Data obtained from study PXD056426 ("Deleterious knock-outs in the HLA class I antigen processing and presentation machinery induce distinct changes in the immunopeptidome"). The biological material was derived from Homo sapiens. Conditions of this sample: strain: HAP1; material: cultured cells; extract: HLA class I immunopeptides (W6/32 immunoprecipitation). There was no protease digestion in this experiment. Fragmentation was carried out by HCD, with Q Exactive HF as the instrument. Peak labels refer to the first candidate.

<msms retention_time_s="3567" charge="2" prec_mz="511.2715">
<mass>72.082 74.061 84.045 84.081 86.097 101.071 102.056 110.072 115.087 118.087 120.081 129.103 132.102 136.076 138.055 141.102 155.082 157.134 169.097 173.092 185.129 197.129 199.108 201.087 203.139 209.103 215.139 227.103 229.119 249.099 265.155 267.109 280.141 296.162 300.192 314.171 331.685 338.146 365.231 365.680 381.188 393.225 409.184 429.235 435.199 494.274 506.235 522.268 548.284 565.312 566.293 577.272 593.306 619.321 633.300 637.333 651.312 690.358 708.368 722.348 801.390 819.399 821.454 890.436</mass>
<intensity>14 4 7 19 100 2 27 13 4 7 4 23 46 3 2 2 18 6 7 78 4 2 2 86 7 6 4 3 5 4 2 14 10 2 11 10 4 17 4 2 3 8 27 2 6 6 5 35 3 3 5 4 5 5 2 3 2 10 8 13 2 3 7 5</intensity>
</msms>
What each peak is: y1+ +I = 132.102, y2+ +A = 203.139, y3+ +P = 300.192, y4+ +E = 429.235, y5+ +H = 566.293, y6+ +A = 637.333, y7+ +A = 708.368, y8+ +L = 821.454, b2+ +AE = 201.087, b3+ +L = 314.171, b6+ +AAH = 593.306, b7+ +E = 722.348, b8+ +P = 819.399, b9+ +A = 890.436, y2-H2O+ = 185.129, y5-H2O+ = 548.284, y6-H2O+ = 619.321, y7-H2O+ = 690.358, b3-H2O+ = 296.162, b8-H2O+ = 801.390, a2+ = 173.092, a6+ = 565.312, PA-CO internal = 141.102, PA internal = 169.097, EP-CO internal = 199.108, AH internal = 209.103, EP internal = 227.103, HE-H2O internal = 249.099, HE internal = 267.109, AAH internal = 280.141, AHE internal = 338.146, LAAH internal = 393.225, AAHE internal = 409.184, AHEP internal = 435.199, imm(E-H2O) = 84.045, imm(L/I) = 86.097, imm(E) = 102.056, imm(H) = 110.072
Best hit: AELAAHEPAI, 0.99
Chemical formula: C45H72N12O15
Monoisotopic mass: 1020.5240 Da
Error: +4.3 ppm
Bond coverage: 8 of 9
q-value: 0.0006
Taxon: Homo sapiens
Measured neutral mass: 1020.528 Da
Residues whose order the peaks leave open: A1-E2